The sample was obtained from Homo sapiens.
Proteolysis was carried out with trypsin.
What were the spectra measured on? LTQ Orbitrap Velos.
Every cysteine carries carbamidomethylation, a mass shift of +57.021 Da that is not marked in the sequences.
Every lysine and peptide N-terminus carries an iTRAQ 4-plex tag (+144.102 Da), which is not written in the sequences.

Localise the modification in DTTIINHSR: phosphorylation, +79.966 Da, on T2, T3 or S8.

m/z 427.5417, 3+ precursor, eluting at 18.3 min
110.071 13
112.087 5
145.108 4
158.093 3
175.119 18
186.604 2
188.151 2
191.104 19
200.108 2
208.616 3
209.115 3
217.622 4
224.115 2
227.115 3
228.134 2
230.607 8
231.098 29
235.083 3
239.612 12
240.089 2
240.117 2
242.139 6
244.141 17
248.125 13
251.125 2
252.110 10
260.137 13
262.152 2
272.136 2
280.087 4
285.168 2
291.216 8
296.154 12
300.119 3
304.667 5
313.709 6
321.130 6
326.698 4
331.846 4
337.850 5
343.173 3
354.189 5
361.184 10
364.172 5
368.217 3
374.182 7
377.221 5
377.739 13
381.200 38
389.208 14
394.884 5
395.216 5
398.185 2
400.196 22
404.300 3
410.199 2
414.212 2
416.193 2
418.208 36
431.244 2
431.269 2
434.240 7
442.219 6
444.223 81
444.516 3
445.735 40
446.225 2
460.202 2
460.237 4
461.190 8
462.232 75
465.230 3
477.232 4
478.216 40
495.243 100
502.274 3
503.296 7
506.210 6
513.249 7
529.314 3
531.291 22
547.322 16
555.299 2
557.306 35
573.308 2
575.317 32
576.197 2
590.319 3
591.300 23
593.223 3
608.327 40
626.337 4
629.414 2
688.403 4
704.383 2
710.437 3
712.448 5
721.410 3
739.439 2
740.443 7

S8 is the modified position, so the peptide reads DTTIINHS[Phospho]R. ion(s): b(3) at 462.232, b(4) at 575.317 and b(5) at 688.403 | fits: S8 | does not fit: T3. b(2) at 361.184, b(3) at 462.232 and b(4) at 575.317: consistent with S8, not with T2.

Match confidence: 99%
Peak assignments:
y(1) 175.12
y(4) 593.22
y(6)++ 410.20
b(1) 260.14
b(2) 361.18
b(3) 462.23
b(4) 575.32
b(5) 688.40
y(1)-NH3 158.09
y(2)-H3PO4 244.14
y(3)-H3PO4 381.20
y(3)-H3PO4++ 191.10
y(4)-H3PO4 495.24
y(4)-NH3 576.20
y(4)-H3PO4++ 248.13
y(5)-H3PO4 608.33
y(5)-H3PO4++ 304.67
y(6)-H3PO4 721.41
b(2)-H2O 343.17
b(3)-H2O 444.22
b(4)-H2O 557.31
a(3) 434.24
a(4) 547.32
p-H3PO4+++ 394.88
internal NH-CO 224.12
internal IN 228.13
internal NH 252.11
imm. H 110.07
imm. R-NH3 112.09
whole tag 145.11
p-H3PO4+++ isotope 395.22